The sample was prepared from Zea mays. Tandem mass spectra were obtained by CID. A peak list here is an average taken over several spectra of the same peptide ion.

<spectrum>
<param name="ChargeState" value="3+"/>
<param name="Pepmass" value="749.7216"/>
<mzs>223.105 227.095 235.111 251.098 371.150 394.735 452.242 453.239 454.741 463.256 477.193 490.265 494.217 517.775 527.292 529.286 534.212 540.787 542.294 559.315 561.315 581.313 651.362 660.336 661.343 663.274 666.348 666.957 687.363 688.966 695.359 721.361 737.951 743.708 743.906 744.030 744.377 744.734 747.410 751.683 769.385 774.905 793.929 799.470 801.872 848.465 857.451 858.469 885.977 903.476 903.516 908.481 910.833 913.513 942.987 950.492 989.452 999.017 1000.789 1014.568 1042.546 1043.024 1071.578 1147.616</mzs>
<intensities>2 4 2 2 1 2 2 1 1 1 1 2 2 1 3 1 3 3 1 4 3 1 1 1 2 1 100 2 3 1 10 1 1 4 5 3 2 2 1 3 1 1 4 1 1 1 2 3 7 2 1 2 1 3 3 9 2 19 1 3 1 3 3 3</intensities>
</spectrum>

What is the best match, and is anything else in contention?
YSPEGQVLDILEDTKGEVVR (99%)

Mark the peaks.
y5 559.315 | y7++ 394.735 | y8 903.476 | y8++ 452.242 | y12++ 687.363 | y13++ 743.906 | y15++ 857.451 | y16++ 885.977 | y17++ 950.492 | y18++ 999.017 | y18+++ 666.348 | y19++ 1042.546 | y19+++ 695.359 | b2 251.098 | b4 477.193 | b5 534.212 | b9 989.452 | y5-NH3 542.294 | y15-H2O++ 848.465 | a2 223.105 | parent-H2O+++ 743.708 | parent-NH3+++ 744.030 | SPEG internal 371.150 | parent-NH3+++ M+1 744.377